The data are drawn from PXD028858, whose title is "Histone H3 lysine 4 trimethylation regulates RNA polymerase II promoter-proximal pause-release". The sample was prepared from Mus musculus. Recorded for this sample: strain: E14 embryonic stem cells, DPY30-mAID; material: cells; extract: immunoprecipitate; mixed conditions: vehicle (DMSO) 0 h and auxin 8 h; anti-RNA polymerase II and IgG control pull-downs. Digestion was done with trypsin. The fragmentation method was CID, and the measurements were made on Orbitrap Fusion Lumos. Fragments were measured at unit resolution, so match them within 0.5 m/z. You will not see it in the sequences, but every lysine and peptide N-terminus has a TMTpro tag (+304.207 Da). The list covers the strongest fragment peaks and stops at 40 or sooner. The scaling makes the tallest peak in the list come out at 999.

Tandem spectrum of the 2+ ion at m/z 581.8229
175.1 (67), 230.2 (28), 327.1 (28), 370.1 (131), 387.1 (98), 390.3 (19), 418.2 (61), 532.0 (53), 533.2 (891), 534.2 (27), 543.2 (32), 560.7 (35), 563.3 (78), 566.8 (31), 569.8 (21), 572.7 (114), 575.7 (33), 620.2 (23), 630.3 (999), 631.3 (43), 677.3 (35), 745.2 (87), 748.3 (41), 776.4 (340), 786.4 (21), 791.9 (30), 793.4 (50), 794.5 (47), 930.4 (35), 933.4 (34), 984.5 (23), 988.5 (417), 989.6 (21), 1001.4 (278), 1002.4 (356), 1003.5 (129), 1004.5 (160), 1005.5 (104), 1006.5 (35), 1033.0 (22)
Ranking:
* LDSGVPDR 99%
Mods: only the fixed ones
Error: -0.2 ppm
Matched intensity: 68%
Backbone bonds with an ion: 6 of 7
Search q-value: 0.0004
Neutral mass: 1161.631 Da
Residues the ladder does not order: P6-D7
Peaks accounted for:
175.1 67 y1
230.2 28 ?
327.1 28 ?
370.1 131 y3-NH3
387.1 98 y3
390.3 19 a1
418.2 61 b1
532.0 53 ?
533.2 891 b2
534.2 27 b2 iso1
543.2 32 y5
560.7 35 ?
563.3 78 ?
566.8 31 ?
569.8 21 ?
572.7 114 parent-H2O(2+)
575.7 33 ?
620.2 23 b3
630.3 999 y6
631.3 43 y6 iso1
677.3 35 b4
745.2 87 y7
748.3 41 a5
776.4 340 b5
786.4 21 ?
791.9 30 ?
793.4 50 ?
794.5 47 ?
930.4 35 ?
933.4 34 ?
984.5 23 ?
988.5 417 b7
989.6 21 b7 iso1
1001.4 278 ?
1002.4 356 ?
1003.5 129 ?
1004.5 160 ?
1005.5 104 ?
1006.5 35 ?
1033.0 22 ?